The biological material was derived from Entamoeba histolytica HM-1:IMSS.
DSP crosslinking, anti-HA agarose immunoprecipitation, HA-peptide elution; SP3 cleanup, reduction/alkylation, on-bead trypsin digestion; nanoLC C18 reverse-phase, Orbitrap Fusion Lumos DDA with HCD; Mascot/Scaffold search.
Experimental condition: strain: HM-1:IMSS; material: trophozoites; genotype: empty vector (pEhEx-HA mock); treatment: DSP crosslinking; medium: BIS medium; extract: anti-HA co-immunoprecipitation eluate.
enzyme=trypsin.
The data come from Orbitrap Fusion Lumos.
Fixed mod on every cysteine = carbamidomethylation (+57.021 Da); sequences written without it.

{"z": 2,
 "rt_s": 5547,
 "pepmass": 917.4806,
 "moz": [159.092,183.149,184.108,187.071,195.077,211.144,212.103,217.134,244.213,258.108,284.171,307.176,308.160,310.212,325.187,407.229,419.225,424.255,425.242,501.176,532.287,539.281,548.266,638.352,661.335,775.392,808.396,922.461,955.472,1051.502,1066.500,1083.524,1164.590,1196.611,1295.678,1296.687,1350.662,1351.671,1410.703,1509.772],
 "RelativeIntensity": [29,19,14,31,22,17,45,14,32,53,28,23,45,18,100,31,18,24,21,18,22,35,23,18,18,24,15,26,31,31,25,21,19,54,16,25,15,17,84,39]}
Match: NPLVDVLQFFETFHK [confident, 99%]
Modifications: none
Theoretical neutral mass: 1832.9461 Da
Intensity explained: 70%
Backbone bonds with an ion: 11 of 14
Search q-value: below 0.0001
Precursor neutral mass: 1832.947 Da
Residues the ladder does not order: N1-P2, T12-F13, H14-K15
Peak assignments: 183.149 int(PL-CO) | 184.108 a2 | 195.077 b2-NH3 | 211.144 int(PL) | 212.103 b2 | 284.171 y2 | 307.176 b3-H2O | 308.160 b3-NH3 | 310.212 int(PLV) | 325.187 b3 | 407.229 b4-NH3 | 424.255 b4 | 425.242 int(PLVD) | 532.287 y4 | 539.281 b5 | 638.352 b6 | 661.335 y5 | 808.396 y6 | 955.472 y7 | 1066.500 y8-NH3 | 1083.524 y8 | 1196.611 y9 | 1295.678 y10 | 1296.687 y10 13C | 1410.703 y11 | 1509.772 y12
Further peaks fit a co-eluting peptide: DAAISAGAPENCIQWIEFGGIEASNK (3+), giving 187.071 b2 | 258.108 b3 | 419.225 y4 | 548.266 y5 | 775.392 y8 | 922.461 y9 | 1051.502 y10 | 1164.590 y11 | 1350.662 y12